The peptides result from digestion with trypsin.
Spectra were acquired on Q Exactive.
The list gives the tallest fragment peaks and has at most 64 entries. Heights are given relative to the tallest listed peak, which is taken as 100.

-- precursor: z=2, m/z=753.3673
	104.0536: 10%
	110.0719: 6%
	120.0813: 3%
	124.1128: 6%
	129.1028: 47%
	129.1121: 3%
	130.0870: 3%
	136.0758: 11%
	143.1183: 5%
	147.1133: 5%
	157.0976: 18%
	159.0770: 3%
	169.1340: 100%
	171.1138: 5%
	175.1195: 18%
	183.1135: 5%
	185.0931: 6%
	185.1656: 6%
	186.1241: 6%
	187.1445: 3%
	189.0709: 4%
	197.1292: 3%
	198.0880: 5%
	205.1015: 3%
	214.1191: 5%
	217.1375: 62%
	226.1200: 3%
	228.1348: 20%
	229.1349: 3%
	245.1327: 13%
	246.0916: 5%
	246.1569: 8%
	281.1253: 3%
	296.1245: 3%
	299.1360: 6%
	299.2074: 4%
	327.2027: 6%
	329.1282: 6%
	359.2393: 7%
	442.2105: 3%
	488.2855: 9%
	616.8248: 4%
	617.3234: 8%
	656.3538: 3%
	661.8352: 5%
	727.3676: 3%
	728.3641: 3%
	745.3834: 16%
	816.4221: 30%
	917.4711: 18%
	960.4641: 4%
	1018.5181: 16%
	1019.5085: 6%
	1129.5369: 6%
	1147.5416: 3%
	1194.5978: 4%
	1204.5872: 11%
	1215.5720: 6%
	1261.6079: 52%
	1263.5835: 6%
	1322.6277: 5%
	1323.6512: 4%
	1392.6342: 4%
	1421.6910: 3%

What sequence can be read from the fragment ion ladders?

The precursor is at m/z 753.3673, its charge is 2+, and its neutral mass is 1504.720 Da.

y ladder as read from the C-terminus, with water plus a proton (19.018) as the base:
y1 175.1195: +156.1017 = R
y2 246.1569: +71.0374 = A
y3 359.2393: +113.0824 = L/I
y4 488.2855: +129.0462 = E
y5 617.3234: +129.0379 = E
y6 745.3834: +128.0600 = Q
y7 816.4221: +71.0387 = A
y8 917.4711: +101.0490 = T
y9 1018.5181: +101.0470 = T
y10 1147.5416: +129.0235 = possibly E
y ion 1392.6342: +245.0926 = perhaps M + N (order unknown)
From the end of the y ladder to the whole peptide (MH+): 113.09 = L/I

So far the sequence reads L(245.0926 Da)(129.0235 Da)TTAQEELAR, with masses in place of the unread parts. I and L are not distinguished.

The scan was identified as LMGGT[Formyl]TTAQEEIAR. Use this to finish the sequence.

MGG weighs 245.083, for the gap of 245.0926.
T[Formyl] weighs 129.043, for the gap of 129.0235.
The whole peptide comes to 1504.719 Da, against 1504.720 measured.

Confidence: 0.85
Fragment ions:
217.1375	a2
1261.6079	y12
816.4221	y7
175.1195	y1
917.4711	y8
1018.5181	y9
745.3834	y6
245.1327	b2
1204.5872	y11
104.0536	Imm-M
488.2855	y4
617.3234	y5
246.1569	y2
359.2393	y3
1129.5369	y10-H2O
246.0916	internal MGG
1392.6342	y13
189.0709	internal MG
728.3641	y6-NH3
129.1121	Imm-R
1147.5416	y10
727.3676	y6-H2O